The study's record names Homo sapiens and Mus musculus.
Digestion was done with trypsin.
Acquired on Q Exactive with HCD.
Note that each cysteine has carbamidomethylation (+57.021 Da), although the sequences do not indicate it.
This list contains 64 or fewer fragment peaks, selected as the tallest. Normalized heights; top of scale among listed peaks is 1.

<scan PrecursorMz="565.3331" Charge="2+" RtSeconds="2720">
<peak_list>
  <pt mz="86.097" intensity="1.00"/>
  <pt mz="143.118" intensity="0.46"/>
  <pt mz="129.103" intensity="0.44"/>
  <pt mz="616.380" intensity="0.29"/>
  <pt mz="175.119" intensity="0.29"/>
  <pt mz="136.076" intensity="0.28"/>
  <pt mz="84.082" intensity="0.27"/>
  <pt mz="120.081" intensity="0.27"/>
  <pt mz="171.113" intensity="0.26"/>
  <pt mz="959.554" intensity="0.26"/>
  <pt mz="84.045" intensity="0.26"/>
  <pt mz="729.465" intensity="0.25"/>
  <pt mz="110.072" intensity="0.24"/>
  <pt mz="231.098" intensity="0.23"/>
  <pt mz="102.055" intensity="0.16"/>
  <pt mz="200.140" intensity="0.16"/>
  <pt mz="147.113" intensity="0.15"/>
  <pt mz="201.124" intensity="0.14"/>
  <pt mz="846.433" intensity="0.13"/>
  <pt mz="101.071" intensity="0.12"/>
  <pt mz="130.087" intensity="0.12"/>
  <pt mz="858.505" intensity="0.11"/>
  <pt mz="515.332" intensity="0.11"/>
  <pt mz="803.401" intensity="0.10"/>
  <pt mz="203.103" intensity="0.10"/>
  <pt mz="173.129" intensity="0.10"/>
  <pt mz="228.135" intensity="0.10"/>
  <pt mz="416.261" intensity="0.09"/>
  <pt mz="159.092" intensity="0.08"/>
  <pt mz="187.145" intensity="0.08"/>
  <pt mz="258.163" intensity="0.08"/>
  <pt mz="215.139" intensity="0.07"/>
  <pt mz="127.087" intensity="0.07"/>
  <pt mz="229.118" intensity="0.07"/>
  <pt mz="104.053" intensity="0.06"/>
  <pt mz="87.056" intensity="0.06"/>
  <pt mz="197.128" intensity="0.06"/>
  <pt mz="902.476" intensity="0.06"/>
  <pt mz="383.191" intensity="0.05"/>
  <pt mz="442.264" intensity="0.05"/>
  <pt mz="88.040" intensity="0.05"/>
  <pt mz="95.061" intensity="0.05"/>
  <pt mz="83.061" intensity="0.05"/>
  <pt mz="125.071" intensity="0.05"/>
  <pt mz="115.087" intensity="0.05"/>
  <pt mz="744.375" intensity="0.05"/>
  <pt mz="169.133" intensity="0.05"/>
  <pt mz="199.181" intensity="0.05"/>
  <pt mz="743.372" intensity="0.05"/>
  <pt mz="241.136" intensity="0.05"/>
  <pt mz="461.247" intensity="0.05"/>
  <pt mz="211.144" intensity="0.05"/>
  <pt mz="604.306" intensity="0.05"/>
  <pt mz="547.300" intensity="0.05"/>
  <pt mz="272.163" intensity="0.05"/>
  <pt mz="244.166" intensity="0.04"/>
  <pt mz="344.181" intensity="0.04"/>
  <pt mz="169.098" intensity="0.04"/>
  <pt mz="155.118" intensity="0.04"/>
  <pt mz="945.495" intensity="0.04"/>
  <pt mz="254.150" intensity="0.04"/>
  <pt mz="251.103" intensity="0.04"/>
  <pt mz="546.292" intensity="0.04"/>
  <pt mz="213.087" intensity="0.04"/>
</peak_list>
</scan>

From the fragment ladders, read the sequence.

The 2+ precursor at m/z 565.3331 corresponds to a neutral mass of 1128.652 Da.

Take water plus a proton (19.018) as the start and read the y series from the C-terminus:
y1 175.119: +156.101 = R
y3 416.261: +241.142 = maybe L/I + Q; order not shown
y4 515.332: +99.071 = V
y5 616.380: +101.048 = T
y6 729.465: +113.085 = L/I
y7 858.505: +129.040 = E
y8 959.554: +101.049 = T
From the final y ion to the full peptide (MH+): 170.10 = maybe A + V, or G + L/I; order not shown

Take a proton (1.007) as the start and read the b series from the N-terminus:
b2 171.113: +170.106 = maybe A + V, or G + L/I; order not shown
b3 272.163: +101.050 = T

Sequence with mass gaps: <170.106>TELTV<241.142>R. L stands for leucine or isoleucine, which have the same mass.

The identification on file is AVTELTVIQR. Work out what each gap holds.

170.106 Da is AV, whose residues add up to 170.106.
241.142 Da is IQ, whose residues add up to 241.143.
Its calculated mass is 1128.650 Da, and the precursor gives 1128.652.

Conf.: 0.99
Explained peaks:
Imm-E-H2O	84.045
Imm-L/I	86.097
Imm-Q	101.071
Imm-E	102.055
a2	143.118
b2	171.113
y1	175.119
a3	244.166
b3-H2O	254.150
b3	272.163
internal TEL	344.181
b4-H2O	383.191
y3	416.261
internal TVIQ	442.264
y4	515.332
y5	616.380
y6	729.465
y7	858.505
y8	959.554